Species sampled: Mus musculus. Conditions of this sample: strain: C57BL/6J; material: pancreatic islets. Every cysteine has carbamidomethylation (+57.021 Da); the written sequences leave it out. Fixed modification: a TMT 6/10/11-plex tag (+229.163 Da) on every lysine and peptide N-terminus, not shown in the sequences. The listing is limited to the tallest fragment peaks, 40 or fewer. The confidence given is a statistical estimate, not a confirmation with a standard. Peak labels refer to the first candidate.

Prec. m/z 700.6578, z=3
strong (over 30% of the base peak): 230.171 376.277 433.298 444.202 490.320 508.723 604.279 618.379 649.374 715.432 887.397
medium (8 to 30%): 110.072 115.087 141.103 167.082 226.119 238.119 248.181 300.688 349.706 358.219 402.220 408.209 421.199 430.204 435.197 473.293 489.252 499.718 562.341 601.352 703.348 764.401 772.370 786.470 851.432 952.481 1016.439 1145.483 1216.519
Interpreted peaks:
376.277	y1 +K
490.320	y2 +N
618.379	y3 +Q
715.432	y4 +P
358.219	y4++
786.470	y5 +A
402.220	b2 +GD
489.252	b3 +S
604.279	b4 +D
703.348	b5 +V
473.293	y2-NH3
601.352	y3-NH3
349.706	y4-NH3++
772.370	b6-H3PO4
887.397	b7-H3PO4
1016.439	b8-H3PO4
1145.483	b9-H3PO4
1216.519	b10-H3PO4
226.119	int PQ
230.171	whole tag
Sequence: GDSDVS(+79.97)DEEAAPQNK, probability 99%
Elemental formula: C77[13C]8H137N20[15N]2O37P
Calculated monoisotopic mass: 2098.9462 Da
Share of listed intensity explained: 61%
Protein match: Zinc finger CCCH domain-containing protein 13 (Zc3h13, E9Q784)
Residues: 1088-1102
Measured neutral mass: 2098.952 Da